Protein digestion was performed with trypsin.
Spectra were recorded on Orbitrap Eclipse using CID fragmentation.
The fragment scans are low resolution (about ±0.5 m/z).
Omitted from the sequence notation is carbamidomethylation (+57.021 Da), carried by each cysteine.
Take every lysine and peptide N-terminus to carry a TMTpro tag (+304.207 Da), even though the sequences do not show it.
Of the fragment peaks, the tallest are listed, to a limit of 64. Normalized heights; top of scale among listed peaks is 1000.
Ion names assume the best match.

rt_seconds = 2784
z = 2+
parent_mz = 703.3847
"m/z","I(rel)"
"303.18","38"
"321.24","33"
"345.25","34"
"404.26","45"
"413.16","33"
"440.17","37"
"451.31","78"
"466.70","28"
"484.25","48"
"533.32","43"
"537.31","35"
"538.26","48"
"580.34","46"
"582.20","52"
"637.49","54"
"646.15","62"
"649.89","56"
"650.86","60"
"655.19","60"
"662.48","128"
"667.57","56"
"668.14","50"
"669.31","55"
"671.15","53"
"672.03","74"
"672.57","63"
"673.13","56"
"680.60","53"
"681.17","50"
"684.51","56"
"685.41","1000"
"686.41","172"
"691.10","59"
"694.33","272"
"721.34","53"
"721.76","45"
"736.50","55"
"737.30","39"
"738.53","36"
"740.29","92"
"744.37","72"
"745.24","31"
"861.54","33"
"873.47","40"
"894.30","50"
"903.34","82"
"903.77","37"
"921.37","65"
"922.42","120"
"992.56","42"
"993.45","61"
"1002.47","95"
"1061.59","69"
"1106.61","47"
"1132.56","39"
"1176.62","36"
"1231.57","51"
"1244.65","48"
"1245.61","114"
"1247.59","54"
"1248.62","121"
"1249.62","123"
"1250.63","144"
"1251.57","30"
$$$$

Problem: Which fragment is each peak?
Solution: parent-H2O++ 694.33, b3+ 662.48, y9+ 1002.47, y7+ 744.37, b7+ 1061.59, b9+ 1231.57, b1+ 404.26, b2+ 533.32, y8+ 873.47, b8+ 1132.56, y3+ 345.25, b5+ 861.54, y7+ 13C 745.24

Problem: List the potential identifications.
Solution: VEEAQAEAVR [firm, 99%]

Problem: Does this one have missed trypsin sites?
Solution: None were missed.

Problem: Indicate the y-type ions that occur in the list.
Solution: y3, y7, y8 and y9.

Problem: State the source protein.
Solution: Putative M protein (KY5_5515c, A0A291QGF4), residues 725 to 734.

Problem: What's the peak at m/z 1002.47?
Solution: m/z 1002.47 is labelled y9+, which refers to the last 9 residues (EEAQAEAVR), charge 1+.